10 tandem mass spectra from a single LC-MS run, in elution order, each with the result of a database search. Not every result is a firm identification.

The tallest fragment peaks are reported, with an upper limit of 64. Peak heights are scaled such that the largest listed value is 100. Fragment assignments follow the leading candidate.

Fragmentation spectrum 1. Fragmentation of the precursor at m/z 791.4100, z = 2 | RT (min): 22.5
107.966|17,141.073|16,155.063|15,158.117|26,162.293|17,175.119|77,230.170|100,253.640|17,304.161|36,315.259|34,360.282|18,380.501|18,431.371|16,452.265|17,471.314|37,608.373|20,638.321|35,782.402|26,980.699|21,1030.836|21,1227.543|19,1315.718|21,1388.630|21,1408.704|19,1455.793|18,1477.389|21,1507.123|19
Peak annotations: no assignments
Peptide call: none found

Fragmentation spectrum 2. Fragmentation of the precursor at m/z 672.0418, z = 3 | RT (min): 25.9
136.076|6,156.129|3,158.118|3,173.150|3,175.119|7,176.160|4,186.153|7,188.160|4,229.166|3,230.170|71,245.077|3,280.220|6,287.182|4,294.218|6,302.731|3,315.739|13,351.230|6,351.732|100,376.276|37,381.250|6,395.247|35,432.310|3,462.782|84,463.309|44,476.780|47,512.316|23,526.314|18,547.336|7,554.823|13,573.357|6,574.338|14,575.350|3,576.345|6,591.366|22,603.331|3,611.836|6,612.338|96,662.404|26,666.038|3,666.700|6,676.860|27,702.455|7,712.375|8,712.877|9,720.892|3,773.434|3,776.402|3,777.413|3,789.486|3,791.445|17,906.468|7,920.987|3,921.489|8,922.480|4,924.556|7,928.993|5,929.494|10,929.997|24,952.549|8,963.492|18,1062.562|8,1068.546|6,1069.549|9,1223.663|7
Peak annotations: y1 = 376.276 | y2 = 463.309 | b1++ = 294.218 | b2 = 702.455 | b2++ = 351.732 | b3 = 789.486 | b3++ = 395.247 | b11++ = 776.402 | precursor-H2O+++ = 666.038 | tag ion = 230.170
Peptide call: [+229.1629]-K[+229.1629]DSEPGSSASFSK[+229.1629], 90%

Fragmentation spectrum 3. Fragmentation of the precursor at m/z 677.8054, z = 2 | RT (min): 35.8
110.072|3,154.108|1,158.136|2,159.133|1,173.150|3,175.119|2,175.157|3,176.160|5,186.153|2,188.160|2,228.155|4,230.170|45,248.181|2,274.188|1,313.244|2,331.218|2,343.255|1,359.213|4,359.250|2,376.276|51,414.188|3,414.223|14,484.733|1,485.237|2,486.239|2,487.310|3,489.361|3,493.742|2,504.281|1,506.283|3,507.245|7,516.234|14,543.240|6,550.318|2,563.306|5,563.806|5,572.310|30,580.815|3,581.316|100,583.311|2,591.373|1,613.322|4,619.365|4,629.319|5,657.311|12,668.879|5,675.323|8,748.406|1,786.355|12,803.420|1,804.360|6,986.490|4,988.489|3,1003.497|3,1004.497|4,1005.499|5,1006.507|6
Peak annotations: no assignments
Peptide call: no peptide assigned

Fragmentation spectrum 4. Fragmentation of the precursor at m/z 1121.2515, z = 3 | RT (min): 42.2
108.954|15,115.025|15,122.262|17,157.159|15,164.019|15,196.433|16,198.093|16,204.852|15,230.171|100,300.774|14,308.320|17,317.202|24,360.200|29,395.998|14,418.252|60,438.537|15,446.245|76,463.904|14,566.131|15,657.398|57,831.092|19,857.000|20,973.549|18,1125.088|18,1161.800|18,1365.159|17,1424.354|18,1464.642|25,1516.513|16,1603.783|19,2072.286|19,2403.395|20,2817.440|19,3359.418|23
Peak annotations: y3 = 360.200 | y13 = 1464.642 | b1 = 317.202 | b2 = 446.245 | b8++ = 657.398 | a2 = 418.252 | tag ion = 230.171
Peptide call: [+229.1629]-SEPVSVQK[+229.1629]PTVTSVC[+57.0215]SESAQELAEGQR, 60%

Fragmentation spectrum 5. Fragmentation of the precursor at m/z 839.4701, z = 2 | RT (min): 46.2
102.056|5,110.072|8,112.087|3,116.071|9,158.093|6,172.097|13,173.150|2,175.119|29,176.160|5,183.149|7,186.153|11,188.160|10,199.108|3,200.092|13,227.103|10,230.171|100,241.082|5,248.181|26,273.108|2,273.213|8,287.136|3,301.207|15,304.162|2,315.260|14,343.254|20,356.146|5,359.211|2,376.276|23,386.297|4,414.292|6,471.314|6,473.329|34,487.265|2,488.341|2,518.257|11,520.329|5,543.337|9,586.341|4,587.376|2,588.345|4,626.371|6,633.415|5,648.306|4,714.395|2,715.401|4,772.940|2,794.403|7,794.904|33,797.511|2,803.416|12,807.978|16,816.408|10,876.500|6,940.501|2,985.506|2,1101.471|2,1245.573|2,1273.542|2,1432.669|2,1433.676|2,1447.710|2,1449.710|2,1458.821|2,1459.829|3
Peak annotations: no assignments
Peptide call: unassigned

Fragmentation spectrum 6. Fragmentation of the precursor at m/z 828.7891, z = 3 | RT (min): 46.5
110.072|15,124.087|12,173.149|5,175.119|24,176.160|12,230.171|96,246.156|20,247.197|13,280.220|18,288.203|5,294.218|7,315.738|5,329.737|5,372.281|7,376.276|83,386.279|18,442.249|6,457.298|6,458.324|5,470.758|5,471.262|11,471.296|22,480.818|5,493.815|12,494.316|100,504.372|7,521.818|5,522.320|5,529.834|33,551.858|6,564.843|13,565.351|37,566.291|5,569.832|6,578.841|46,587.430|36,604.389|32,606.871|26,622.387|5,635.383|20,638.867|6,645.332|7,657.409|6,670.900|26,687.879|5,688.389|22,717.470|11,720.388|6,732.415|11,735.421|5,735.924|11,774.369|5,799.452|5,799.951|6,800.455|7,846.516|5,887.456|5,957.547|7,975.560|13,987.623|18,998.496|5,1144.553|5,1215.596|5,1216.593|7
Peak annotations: y1 = 175.119 | y2 = 246.156 | y6 = 645.332 | y7 = 774.369 | y8 = 887.456 | y10 = 1144.553 | y11 = 1215.596 | b1 = 587.430 | b1++ = 294.218 | b4++ = 471.296 | b5++ = 521.818 | b6++ = 578.841 | b7++ = 635.383 | b8++ = 670.900 | b9++ = 735.421 | b10++ = 799.452 | y9-NH3 = 998.496 | b6-H2O++ = 569.832 | tag ion = 230.171 | b5++ M+1 = 522.320 | b10++ M+1 = 799.951 | b10++ M+2 = 800.455 | y11 M+1 = 1216.593
Peptide call: [+229.1629]-K[+229.1629]PQETNLAEQLEQAAEAR, 99%

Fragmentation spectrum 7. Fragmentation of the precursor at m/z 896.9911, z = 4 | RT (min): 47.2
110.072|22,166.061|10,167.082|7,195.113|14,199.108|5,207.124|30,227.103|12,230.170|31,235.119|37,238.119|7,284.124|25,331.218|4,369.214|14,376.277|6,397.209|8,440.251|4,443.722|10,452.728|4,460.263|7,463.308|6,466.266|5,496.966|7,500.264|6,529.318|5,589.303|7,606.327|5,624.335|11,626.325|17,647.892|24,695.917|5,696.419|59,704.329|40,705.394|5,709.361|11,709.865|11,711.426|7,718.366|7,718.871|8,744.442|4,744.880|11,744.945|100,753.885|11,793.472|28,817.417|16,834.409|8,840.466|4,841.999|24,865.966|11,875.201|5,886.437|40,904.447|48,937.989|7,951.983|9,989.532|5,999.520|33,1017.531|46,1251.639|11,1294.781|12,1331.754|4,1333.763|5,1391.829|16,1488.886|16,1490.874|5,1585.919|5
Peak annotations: y1 = 376.277 | y2 = 463.308 | y4 = 711.426 | y5 = 840.466 | y7 = 1294.781 | y7++ = 647.892 | y8 = 1391.829 | y8++ = 696.419 | y9 = 1488.886 | y9++ = 744.945 | y9+++ = 496.966 | y10++ = 793.472 | y10+++ = 529.318 | y11++ = 841.999 | b1 = 331.218 | b2 = 460.263 | b3 = 589.303 | b4 = 704.329 | b5 = 817.417 | b6 = 904.447 | b7 = 1017.531 | b9 = 1251.639 | b9++ = 626.325 | b11++ = 718.366 | b12++ = 753.885 | b16++ = 951.983 | b6-H2O = 886.437 | b7-H2O = 999.520 | b11-H2O++ = 709.361 | b12-H2O++ = 744.880 | a7 = 989.532 | int PP = 195.113 | int PE-CO = 199.108 | int PH-CO = 207.124 | int PE = 227.103 | int PH = 235.119 | int PEG = 284.124 | int PEGL = 397.209 | H immonium = 110.072 | tag ion = 230.170 | b11-H2O++ M+1 = 709.865 | b11++ M+1 = 718.871
Peptide call: [+229.1629]-TEEDLSLPHPSAPEGLPPPPPK[+229.1629]ETFSK[+229.1629], 99%

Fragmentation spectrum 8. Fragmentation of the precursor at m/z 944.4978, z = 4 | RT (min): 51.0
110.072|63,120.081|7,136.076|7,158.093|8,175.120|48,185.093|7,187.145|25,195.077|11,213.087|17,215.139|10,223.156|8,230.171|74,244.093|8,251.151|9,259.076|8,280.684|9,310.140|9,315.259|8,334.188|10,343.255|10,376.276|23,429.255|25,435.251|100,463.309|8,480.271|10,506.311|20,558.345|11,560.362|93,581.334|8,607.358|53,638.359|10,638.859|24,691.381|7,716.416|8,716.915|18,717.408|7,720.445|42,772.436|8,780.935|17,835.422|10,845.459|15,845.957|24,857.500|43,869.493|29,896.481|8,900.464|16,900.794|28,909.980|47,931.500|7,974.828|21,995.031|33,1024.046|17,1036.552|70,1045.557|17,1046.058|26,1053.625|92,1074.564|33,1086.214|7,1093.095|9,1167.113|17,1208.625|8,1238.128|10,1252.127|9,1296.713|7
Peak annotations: y1 = 175.120 | y4 = 506.311 | y5 = 607.358 | y6 = 720.445 | y7 = 857.500 | y7++ = 429.255 | y9 = 1053.625 | y11 = 1296.713 | b1 = 343.255 | b3 = 558.345 | b8 = 1074.564 | b9++ = 716.416 | b10++ = 780.935 | b11++ = 845.459 | b12++ = 909.980 | b14++ = 995.031 | b15++ = 1045.557 | y1-NH3 = 158.093 | b15-H2O++ = 1036.552 | b16-H2O++ = 1093.095 | a1 = 315.259 | int TI-CO = 187.145 | int TI = 215.139 | int HL-CO = 223.156 | int NE = 244.093 | int HL = 251.151 | int PVH = 334.188 | H immonium = 110.072 | F immonium = 120.081 | tag ion = 230.171 | b11++ M+1 = 845.957 | b15++ M+1 = 1046.058
Peptide call: [+229.1629]-LSQTSNVDK[+229.1629]EEEAVTIEM[+15.9949]NEPVHLTFALR, 99%

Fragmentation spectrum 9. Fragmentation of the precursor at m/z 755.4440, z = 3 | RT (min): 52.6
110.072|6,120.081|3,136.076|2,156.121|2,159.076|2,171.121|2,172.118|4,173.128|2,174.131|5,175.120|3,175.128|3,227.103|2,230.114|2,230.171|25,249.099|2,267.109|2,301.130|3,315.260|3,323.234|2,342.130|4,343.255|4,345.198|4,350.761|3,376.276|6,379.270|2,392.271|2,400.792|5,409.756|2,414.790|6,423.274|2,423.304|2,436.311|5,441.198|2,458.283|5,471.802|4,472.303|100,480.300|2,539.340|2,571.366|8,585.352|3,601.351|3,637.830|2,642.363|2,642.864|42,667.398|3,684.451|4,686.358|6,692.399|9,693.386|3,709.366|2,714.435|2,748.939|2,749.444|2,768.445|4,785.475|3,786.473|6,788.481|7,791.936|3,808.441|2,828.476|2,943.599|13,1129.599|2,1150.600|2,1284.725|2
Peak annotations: no assignments
Peptide call: unknown

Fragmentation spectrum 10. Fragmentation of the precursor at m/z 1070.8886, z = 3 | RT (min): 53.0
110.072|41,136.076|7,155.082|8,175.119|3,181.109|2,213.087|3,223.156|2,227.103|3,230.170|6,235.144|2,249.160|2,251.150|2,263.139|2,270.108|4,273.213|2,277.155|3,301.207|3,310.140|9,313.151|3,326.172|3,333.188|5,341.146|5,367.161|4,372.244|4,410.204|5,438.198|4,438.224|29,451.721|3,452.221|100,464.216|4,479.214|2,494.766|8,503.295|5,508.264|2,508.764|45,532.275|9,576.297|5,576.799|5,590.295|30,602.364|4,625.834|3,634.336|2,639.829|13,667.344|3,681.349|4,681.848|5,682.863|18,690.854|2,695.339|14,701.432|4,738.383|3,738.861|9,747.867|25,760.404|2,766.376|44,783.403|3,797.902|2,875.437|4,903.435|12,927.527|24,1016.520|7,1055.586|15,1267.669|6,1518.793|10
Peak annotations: y1 = 175.119 | y3 = 333.188 | y5 = 503.295 | y6 = 602.364 | y7 = 701.432 | y9 = 927.527 | y11 = 1055.586 | y13 = 1267.669 | y13++ = 634.336 | y14++ = 682.863 | y16 = 1518.793 | b1 = 301.207 | b2 = 372.244 | b3 = 532.275 | b4 = 695.339 | b5 = 766.376 | b6 = 903.435 | b6++ = 452.221 | b7 = 1016.520 | b7++ = 508.764 | b8++ = 590.295 | b9++ = 639.829 | b11++ = 747.867 | y12-H2O++ = 576.799 | b10-H2O++ = 681.349 | b11-H2O++ = 738.861 | a1 = 273.213 | a4 = 667.344 | a5 = 738.383 | a6 = 875.437 | int PG = 155.082 | int PD = 213.087 | int HL-CO = 223.156 | int PE = 227.103 | int YV-CO = 235.144 | int LY-CO = 249.160 | int HL = 251.150 | int YV = 263.139 | int PDG = 270.108 | int LY = 277.155 | int PPD = 310.140 | int PEV = 326.172 | int PDGA = 341.146 | int GPPD = 367.161 | int PPDGA = 438.198 | int PGPPD = 464.216 | int YVTD = 479.214 | H immonium = 110.072 | Y immonium = 136.076 | tag ion = 230.170 | b10-H2O++ M+1 = 681.848
Peptide call: [+229.1629]-AAC[+57.0215]YAHLYVTDVVPGPPDGAPEVVAVTGR, 99%

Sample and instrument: Source organism: Mus musculus. Recorded for this sample: strain: C57BL/6 background; material: tibialis anterior muscle; health: mixed: healthy and Duchenne muscular dystrophy models; time: 80 weeks of age; multiplexed genotypes: wild type, mdx, mdx52 (3 mice each); fraction: IEF fraction 51. Proteins were cut into peptides with trypsin. Acquired on Q Exactive with HCD.